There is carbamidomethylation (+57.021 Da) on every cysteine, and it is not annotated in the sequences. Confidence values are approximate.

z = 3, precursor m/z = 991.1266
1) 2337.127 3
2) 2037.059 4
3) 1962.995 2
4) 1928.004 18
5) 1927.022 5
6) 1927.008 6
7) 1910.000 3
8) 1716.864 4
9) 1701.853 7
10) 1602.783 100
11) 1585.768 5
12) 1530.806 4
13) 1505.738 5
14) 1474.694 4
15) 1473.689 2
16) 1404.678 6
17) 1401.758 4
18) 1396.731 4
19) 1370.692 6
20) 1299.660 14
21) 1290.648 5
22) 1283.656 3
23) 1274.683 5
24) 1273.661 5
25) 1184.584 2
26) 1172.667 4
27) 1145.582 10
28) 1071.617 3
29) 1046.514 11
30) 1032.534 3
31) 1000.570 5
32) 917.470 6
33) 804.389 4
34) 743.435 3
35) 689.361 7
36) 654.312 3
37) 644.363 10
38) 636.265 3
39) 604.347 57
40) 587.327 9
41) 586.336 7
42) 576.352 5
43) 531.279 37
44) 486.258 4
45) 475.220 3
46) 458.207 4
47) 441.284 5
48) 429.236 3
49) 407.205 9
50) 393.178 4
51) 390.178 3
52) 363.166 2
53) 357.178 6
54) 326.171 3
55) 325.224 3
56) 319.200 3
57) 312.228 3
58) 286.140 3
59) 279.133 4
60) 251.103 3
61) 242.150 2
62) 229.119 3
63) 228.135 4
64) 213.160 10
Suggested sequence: AGIDYDSADTNFVPTMQVELDEEGARK
Estimated probability: 99%
Modifications: none
Chemical formula: C126H195N33O48S
Precursor mass error: +0.9 ppm
Backbone bonds with an ion: 12 of 26
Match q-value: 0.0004
From protein: Probable transcriptional regulatory protein SRIMR7_34210 (SRIMR7_34210, A0ABY3ZBQ4)
Species: Streptomyces rimosus
Precursor neutral mass: 2970.358 Da
Order not fixed by the main ion series: A1-I3, Y5-D6, S7-F12, M16-Q17, E22-K27
Fragment ions:
mz,ion
1602.783,y14
1046.514,y9
1145.582,y10
689.361,y6
1701.853,y15
357.178,b4
917.470,y8
1404.678,y12
1585.768,y14-NH3
1505.738,y13
804.389,y7
458.207,internal-PTMQ
286.140,internal-GID
2337.127,y21
242.150,b3
363.166,internal-TNF

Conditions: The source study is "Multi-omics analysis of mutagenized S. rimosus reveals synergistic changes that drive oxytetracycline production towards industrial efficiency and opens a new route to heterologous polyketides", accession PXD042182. Source species: Streptomyces rimosus subsp. rimosus. Sample details: material: cells. The protein sample was treated with trypsin for digestion. The data come from Q Exactive HF. Fragment peaks have been charge-reduced to 1+ wherever their charge could be determined.